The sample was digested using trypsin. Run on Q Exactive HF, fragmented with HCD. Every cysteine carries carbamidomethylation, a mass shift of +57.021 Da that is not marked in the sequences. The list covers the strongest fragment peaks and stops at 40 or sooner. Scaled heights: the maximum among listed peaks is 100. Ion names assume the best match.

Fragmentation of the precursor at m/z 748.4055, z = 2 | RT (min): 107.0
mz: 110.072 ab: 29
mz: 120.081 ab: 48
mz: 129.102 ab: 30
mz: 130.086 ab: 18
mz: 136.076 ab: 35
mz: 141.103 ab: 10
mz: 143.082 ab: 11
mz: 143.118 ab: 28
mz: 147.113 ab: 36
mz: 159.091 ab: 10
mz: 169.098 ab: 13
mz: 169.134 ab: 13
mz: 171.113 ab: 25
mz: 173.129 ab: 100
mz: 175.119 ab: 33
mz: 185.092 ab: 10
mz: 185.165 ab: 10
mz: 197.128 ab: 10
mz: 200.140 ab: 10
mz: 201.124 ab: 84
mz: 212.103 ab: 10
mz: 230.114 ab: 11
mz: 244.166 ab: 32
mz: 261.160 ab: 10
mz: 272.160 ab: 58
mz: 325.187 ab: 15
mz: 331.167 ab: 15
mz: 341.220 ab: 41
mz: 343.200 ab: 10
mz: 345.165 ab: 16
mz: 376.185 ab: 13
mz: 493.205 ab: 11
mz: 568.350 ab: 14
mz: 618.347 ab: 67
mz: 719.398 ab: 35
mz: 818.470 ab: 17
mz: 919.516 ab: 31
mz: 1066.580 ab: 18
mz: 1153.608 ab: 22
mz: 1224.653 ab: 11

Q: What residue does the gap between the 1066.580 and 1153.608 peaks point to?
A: A difference of 87.028 is observed; it matches serine (S), residue mass 87.032.

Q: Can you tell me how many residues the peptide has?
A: Peptide length = 15 residues.

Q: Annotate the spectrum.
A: y1 +K 147.113; y6 618.347; y7 +T 719.398; y8 +V 818.470; y9 +T 919.516; y10 +F 1066.580; y11 +S 1153.608; y12 +A 1224.653; b2 +SI 201.124; b3 +A 272.160; b4 +A 343.200; y1-H2O 129.102; y1-NH3 130.086; b4-H2O 325.187; a2 173.129; a3 244.166; internal AA 143.082; internal PS 185.092; internal AAS-H2O 212.103; internal AAS 230.114; imm. F 120.081

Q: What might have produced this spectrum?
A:
- SIAASFTVTPSSSLK (secure)

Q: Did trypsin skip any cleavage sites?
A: None present.

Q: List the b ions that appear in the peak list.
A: b2, b3 and b4.